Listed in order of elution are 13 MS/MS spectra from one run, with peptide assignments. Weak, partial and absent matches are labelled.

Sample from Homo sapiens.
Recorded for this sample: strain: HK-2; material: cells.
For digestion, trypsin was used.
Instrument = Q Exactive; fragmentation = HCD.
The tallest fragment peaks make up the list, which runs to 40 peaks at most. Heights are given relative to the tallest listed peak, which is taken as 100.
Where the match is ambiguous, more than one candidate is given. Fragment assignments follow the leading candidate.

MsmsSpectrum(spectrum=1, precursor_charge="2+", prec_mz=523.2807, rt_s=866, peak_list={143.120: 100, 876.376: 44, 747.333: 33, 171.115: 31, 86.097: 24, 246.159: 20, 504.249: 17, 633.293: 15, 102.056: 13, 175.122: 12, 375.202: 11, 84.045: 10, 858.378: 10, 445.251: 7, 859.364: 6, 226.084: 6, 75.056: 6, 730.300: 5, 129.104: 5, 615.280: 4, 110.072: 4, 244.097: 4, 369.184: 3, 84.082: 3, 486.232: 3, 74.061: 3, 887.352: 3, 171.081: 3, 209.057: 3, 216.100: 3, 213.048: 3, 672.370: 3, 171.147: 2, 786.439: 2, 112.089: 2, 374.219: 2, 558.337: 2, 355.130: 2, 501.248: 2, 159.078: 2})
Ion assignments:
86.097: immonium L/I
246.159: y2
175.122: y1
84.045: immonium Q-NH3
445.251: y4
74.061: immonium T
672.370: y6
786.439: y7
112.089: immonium R-NH3
374.219: y3
558.337: y5
159.078: b2
Best hit: ASTNNIAQAR (medium); or SATNNIAQAR (very low)

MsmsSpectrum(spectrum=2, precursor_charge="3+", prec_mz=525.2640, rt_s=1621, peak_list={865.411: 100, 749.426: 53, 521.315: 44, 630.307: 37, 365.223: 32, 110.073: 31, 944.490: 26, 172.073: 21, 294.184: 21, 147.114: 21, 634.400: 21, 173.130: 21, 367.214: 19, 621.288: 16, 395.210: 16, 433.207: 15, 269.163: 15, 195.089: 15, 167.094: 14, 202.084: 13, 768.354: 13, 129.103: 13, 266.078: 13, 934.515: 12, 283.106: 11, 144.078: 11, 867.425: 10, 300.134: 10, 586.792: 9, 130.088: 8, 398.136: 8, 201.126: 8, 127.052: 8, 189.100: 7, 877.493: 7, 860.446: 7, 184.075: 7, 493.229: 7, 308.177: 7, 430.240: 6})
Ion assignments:
865.411: y8
630.307: y12(2+)
110.073: immonium H
621.288: y6
395.210: int. SLGH
433.207: y8(2+)
202.084: b3
768.354: y7
586.792: y11(2+)
184.075: b3-H2O
493.229: y4
308.177: int. LGH
Best hit: GGSLSLGHPFGATGC[Carbamidomethyl]R (fairly high)
Cleavages seen: 7 of 15
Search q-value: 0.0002
Specificity: one end was not made by the enzyme

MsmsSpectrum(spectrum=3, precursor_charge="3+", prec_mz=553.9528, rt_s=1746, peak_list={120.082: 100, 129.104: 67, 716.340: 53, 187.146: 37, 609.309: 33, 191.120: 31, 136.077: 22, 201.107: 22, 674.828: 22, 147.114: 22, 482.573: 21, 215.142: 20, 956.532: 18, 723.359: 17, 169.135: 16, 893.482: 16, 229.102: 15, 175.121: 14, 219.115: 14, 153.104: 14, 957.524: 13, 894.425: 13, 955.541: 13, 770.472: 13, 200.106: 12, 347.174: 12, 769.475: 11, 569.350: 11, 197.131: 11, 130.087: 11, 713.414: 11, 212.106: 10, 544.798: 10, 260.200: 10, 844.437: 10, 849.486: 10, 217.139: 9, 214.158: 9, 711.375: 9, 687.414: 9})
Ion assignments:
716.340: y7
187.146: a2
609.309: y11(2+)
674.828: y12(2+)
482.573: y13(3+)
215.142: b2
723.359: y13(2+)
175.121: y1
957.524: y9
197.131: b2-H2O
844.437: y8
Best hit: ITPMMELKPNAGSDR (high)
Cleavages seen: 7 of 14
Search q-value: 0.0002
Specificity: one end was not made by the enzyme

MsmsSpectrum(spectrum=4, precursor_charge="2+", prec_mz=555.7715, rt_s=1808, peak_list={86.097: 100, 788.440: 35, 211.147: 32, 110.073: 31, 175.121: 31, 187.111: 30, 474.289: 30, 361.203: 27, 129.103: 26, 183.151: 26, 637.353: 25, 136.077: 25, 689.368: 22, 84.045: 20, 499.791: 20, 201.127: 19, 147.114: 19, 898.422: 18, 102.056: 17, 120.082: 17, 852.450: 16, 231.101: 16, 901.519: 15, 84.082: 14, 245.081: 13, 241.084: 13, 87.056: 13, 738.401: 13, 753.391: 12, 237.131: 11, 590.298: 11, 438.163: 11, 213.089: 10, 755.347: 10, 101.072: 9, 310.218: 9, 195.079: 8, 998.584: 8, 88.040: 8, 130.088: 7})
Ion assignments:
86.097: immonium L/I
175.121: y1
474.289: y3
361.203: y2
637.353: y4
136.077: immonium Y
84.045: immonium E-H2O
102.056: a1
852.450: y6
231.101: a2
241.084: b2-H2O
87.056: immonium N
738.401: y5
Best hit: EENTYLWR (high)
Cleavages seen: 6 of 7
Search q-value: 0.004
Specificity: one end was not made by the enzyme

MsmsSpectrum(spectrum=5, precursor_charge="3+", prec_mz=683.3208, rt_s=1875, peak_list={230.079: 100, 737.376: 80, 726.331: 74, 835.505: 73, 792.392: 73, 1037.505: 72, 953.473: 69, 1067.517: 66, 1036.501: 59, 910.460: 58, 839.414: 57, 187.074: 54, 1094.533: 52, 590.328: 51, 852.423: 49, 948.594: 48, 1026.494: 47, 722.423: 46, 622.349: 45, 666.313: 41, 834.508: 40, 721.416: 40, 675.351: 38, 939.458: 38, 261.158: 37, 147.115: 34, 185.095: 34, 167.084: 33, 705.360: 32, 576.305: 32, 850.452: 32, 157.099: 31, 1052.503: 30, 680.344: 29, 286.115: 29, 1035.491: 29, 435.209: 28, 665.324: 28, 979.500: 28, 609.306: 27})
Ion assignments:
792.392: y7
590.328: y5
1026.494: y9
939.458: y8
185.095: b2
167.084: b2-H2O
705.360: y6
157.099: a2
Best hit: SPPSSSAASSYSFSDLNSTR (fairly high)
Cleavages seen: 6 of 19
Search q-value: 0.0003
Specificity: one end was not made by the enzyme

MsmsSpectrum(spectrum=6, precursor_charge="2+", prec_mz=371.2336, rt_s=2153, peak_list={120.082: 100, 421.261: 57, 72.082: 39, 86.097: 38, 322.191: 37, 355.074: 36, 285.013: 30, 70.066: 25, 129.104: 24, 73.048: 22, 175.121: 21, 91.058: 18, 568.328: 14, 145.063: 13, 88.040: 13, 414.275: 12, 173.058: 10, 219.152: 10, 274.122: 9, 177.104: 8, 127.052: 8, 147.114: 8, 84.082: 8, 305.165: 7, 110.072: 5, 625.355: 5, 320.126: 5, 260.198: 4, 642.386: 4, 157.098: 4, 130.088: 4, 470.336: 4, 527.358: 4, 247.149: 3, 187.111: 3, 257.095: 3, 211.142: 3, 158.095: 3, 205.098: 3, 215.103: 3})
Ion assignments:
72.082: immonium V
86.097: immonium L/I
70.066: immonium P
129.104: y1-H2O
88.040: immonium D
414.275: y4
147.114: y1
84.082: immonium K-NH3
625.355: y6-NH3
260.198: y2
642.386: y6
130.088: y1-NH3
527.358: y5
187.111: a2
215.103: b2
Best hit: VDIPGLK (fairly high)
Cleavages seen: 5 of 6
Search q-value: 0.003
Specificity: one end was not made by the enzyme

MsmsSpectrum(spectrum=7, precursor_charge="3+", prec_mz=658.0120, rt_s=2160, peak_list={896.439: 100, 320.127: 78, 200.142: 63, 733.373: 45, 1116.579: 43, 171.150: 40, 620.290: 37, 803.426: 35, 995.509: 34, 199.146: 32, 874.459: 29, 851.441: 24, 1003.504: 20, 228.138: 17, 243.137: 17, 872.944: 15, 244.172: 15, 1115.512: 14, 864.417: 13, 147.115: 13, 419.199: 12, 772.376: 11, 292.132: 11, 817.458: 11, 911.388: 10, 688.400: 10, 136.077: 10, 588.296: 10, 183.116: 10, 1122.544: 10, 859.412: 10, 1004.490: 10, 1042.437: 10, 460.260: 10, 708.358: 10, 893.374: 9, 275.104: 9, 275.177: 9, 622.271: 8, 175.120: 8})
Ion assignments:
200.142: a2
228.138: b2
872.944: y16(2+)
864.417: y16-NH3(2+)
1122.544: y10
708.358: y6
175.120: y1
Best hit: NIGIMAHIDAGK[Carbamyl]TTTTER (very low)

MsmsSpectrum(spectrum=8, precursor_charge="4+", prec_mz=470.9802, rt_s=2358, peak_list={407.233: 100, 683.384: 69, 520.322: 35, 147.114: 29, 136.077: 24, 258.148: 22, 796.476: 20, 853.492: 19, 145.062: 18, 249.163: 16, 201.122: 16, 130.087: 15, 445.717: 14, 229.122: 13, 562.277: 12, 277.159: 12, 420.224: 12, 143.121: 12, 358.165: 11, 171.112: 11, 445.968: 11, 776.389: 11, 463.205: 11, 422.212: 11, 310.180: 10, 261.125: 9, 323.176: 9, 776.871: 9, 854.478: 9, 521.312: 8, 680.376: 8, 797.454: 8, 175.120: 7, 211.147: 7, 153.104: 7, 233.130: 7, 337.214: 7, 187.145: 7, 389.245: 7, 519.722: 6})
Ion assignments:
147.114: y1
130.087: y1-NH3
562.277: y9(2+)
277.159: y2-NH3
171.112: a2
323.176: y5(2+)
Best hit: TPMDEALHFGHHDVFK (very low)

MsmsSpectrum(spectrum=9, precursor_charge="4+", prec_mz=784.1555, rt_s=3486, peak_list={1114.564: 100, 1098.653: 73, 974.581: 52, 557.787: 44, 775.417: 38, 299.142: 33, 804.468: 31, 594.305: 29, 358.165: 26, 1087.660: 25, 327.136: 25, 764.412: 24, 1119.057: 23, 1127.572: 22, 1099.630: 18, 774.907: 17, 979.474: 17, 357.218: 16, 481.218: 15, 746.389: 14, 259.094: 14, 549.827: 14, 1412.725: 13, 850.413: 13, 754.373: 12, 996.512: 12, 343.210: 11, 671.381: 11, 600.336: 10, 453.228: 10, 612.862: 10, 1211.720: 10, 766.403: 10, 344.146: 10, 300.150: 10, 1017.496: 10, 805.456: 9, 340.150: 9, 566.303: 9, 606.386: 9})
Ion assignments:
299.142: a2
594.305: y11(2+)
327.136: b2
1119.057: y19(2+)
746.389: y19(3+)
1412.725: y13
850.413: y8
1017.496: b17(2+)
Best hit: YYVTVEAAPYWLHKPQSHLYGPGETAR (very low)

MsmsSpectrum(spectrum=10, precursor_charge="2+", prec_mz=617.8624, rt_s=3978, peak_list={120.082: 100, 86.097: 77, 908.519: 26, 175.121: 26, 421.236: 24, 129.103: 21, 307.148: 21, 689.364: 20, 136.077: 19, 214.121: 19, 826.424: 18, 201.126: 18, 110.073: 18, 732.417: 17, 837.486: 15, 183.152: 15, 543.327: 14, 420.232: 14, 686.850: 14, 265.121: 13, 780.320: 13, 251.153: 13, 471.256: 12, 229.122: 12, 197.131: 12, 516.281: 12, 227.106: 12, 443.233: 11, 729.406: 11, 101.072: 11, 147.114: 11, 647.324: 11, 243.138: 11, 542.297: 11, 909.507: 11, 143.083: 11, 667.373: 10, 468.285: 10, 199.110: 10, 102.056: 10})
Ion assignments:
86.097: immonium L/I
908.519: y9
175.121: y1
214.121: b3
110.073: immonium H
837.486: y8
143.083: b2
667.373: y6
Best hit: AAAIAAVNALHGR (medium)

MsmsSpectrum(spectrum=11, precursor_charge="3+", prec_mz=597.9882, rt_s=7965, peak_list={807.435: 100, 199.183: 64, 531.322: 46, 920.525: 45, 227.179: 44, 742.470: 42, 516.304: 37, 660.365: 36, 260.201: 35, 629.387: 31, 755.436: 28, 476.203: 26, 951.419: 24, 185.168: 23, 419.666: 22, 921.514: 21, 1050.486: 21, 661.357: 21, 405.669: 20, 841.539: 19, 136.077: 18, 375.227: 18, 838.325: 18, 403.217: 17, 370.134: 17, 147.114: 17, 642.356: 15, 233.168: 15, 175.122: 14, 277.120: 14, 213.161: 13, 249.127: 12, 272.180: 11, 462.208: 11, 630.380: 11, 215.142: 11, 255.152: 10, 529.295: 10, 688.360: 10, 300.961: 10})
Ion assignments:
742.470: y6
516.304: y4
629.387: y5
476.203: b9(2+)
951.419: b9
419.666: b8(2+)
1050.486: b10
841.539: y7
838.325: b8
403.217: y3
370.134: b7(2+)
175.122: y1
272.180: y2
255.152: y2-NH3
Best hit: PGGDHDC[Carbamidomethyl]VLVLLLMPR (high)
Cleavages seen: 9 of 15
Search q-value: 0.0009

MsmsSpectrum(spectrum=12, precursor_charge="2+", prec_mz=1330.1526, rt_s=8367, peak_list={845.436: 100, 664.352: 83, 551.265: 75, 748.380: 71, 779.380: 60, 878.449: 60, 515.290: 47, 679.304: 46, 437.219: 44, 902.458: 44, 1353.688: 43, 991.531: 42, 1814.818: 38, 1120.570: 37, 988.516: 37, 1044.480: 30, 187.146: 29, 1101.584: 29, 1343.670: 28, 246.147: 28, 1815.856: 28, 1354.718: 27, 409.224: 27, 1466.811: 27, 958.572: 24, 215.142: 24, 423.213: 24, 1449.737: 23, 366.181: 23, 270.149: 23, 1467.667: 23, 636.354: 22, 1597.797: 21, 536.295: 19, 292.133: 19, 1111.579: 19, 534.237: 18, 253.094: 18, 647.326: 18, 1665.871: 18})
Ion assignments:
845.436: y7
748.380: y6
679.304: int. PPPEEE
902.458: y8
1353.688: b12
1044.480: b9
423.213: int. PPPM
366.181: b3
1597.797: b14
536.295: int. PPPMI
292.133: y2-H2O
253.094: b2
Best hit: DHLPPPEEEPLVLMC[Carbamidomethyl]GPPPMIQY (fairly high)
Cleavages seen: 8 of 22
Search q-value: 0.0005
Specificity: one end was not made by the enzyme

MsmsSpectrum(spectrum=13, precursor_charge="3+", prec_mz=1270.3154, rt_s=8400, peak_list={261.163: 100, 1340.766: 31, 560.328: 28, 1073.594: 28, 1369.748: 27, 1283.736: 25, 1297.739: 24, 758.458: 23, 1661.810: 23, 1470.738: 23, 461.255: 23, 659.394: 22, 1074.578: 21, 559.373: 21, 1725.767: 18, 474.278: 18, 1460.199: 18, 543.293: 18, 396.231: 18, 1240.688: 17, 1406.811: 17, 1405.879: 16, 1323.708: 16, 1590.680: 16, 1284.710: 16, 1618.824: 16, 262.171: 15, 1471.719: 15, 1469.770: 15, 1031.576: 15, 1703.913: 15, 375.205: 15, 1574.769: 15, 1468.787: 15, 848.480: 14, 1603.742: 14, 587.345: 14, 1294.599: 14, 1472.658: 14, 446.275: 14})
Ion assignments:
261.163: b2
1340.766: y12
560.328: y4
1073.594: y9
1283.736: y11
758.458: y6
461.255: y3
659.394: y5
474.278: b5
543.293: y4-NH3
1323.708: y12-NH3
375.205: int. LNF
848.480: b8
587.345: b6
Best hit: LFVGGLNFNTDEQALEDHFSSFGPISEVVVVK[Carbamyl]DR (low)